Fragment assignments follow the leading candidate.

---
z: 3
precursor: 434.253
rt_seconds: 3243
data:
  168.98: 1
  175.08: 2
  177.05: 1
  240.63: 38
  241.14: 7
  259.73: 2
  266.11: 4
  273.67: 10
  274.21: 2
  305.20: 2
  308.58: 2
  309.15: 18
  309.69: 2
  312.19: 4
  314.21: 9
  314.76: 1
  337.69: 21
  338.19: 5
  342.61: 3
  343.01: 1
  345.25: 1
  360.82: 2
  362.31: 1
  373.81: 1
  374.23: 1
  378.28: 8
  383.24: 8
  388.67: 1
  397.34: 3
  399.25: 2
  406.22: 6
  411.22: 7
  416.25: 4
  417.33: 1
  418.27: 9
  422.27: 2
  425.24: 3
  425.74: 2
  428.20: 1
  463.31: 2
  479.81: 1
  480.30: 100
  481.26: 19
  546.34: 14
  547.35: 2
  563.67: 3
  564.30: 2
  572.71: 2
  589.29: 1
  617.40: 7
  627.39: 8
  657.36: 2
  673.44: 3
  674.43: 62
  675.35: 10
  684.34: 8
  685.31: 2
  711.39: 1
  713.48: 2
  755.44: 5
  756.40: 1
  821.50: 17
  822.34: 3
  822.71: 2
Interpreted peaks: 175.08 = y1; 312.19 = y2; 383.24 = y3; 480.30 = y4; 240.63 = y4^2+; 627.39 = y5; 314.21 = y5^2+; 684.34 = y6; 342.61 = y6^2+; 755.44 = y7; 378.28 = y7^2+; 418.27 = b1; 546.34 = b2; 273.67 = b2^2+; 617.40 = b3; 309.15 = b3^2+; 674.43 = b4; 337.69 = b4^2+; 821.50 = b5; 411.22 = b5^2+; 657.36 = b4-NH3; 481.26 = y4 iso1; 547.35 = b2 iso1; 675.35 = b4 iso1; 685.31 = y6 iso1; 756.40 = y7 iso1; 822.34 = b5 iso1
Peptide: [TMTpro]-LQAGFPAHR
Confidence: confident
Runners-up: n/a
Bonds covered: 8 of 8; Protein: D-alanyl-D-alanine carboxypeptidase (KY5_2683c, A0A291Q7J8); Protein positions: 159-167; Taxon: Streptomyces formicae; Cleavage: one end was not made by the enzyme

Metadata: Sample source (organism): Streptomyces formicae. The sample: material: whole-cell biomass; medium: SFM agar; time: 5 days growth. Enzymatic digestion was performed using trypsin. Run on Orbitrap Eclipse, fragmented with CID. Expect fragment mass errors of up to 0.5 m/z.